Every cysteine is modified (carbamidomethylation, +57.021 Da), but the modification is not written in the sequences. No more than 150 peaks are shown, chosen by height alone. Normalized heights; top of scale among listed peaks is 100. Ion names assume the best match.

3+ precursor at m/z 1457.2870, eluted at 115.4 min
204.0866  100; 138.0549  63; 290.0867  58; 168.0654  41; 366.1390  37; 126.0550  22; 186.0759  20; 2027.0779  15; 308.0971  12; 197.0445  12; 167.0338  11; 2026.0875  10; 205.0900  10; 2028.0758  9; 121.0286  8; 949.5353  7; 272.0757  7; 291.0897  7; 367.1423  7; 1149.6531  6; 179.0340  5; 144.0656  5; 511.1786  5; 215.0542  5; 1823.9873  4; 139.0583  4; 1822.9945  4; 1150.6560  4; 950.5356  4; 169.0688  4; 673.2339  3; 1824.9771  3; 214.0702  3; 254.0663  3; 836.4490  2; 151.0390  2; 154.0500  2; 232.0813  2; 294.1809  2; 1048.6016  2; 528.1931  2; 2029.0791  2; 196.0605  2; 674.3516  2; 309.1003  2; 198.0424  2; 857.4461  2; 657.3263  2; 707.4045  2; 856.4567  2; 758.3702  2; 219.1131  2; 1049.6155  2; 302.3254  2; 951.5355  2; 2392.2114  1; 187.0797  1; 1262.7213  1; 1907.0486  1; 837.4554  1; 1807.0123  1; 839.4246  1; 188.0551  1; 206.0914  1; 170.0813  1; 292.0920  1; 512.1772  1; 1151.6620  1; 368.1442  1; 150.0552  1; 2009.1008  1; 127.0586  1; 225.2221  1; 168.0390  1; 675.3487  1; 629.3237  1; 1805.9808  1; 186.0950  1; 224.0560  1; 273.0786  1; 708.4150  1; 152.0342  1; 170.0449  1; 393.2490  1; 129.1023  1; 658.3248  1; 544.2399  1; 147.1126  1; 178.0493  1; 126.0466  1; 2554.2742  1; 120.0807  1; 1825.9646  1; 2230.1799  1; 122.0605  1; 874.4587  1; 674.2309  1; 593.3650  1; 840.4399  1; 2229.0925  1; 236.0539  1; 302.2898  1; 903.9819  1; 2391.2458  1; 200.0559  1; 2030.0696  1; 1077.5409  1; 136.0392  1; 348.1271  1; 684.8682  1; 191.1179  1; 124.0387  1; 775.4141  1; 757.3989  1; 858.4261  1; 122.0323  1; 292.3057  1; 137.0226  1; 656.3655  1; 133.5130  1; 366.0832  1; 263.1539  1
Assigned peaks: 129.1023 = y1-H2O+ | 138.0549 = oxonium HexNAc fragment | 139.0583 = oxonium HexNAc fragment isotope | 144.0656 = oxonium HexNAc fragment | 168.0654 = oxonium HexNAc-2H2O | 169.0688 = oxonium HexNAc-2H2O isotope | 186.0759 = oxonium HexNAc-H2O | 187.0797 = oxonium HexNAc-H2O isotope | 204.0866 = oxonium HexNAc | 205.0900 = oxonium HexNAc isotope | 206.0914 = oxonium HexNAc 2nd isotope | 219.1131 = b2+ | 290.0867 = oxonium NeuGc-H2O | 291.0897 = oxonium NeuGc-H2O isotope | 292.0920 = oxonium NeuGc-H2O 2nd isotope | 294.1809 = y2+ | 308.0971 = oxonium NeuGc | 309.1003 = oxonium NeuGc isotope | 366.1390 = oxonium HexHexNAc | 367.1423 = oxonium HexHexNAc isotope | 368.1442 = oxonium HexHexNAc 2nd isotope | 528.1931 = oxonium Hex2HexNAc | 657.3263 = b6-NH3+ | 658.3248 = b6-NH3+ isotope | 674.3516 = b6+ | 675.3487 = b6+ isotope | 707.4045 = y6+ | 758.3702 = b7-NH3+ | 836.4490 = y7+ | 837.4554 = y7+ isotope | 856.4567 = b8-H2O+ | 857.4461 = b8-NH3+ | 949.5353 = y8+ | 950.5356 = y8+ isotope | 951.5355 = y8+ 2nd isotope | 1048.6016 = y9+ | 1149.6531 = y10+ | 1150.6560 = y10+ isotope | 1151.6620 = y10+ 2nd isotope | 1262.7213 = y11+ | 1822.9945 = Y0+ | 1823.9873 = Y0+ isotope | 1824.9771 = Y0+ 2nd isotope | 2026.0875 = Y1+ | 2027.0779 = Y1+ isotope | 2028.0758 = Y1+ 2nd isotope | 2029.0791 = Y1+ 3rd isotope
Sequences that fit: {"AFVENITVLENSLVFK carrying about 2545 Da of N-glycan of unsettled composition, taking the precursor as the M+2 isotope peak": "90%"}

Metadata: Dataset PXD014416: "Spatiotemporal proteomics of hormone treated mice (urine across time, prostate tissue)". The biological source of the sample is Mus musculus. Sample conditions: material: urine; treatment: untreated (before hormone pellet); time: 0 weeks. The proteins had been digested by trypsin. Peptides were fragmented with HCD and the spectra were recorded on Q Exactive.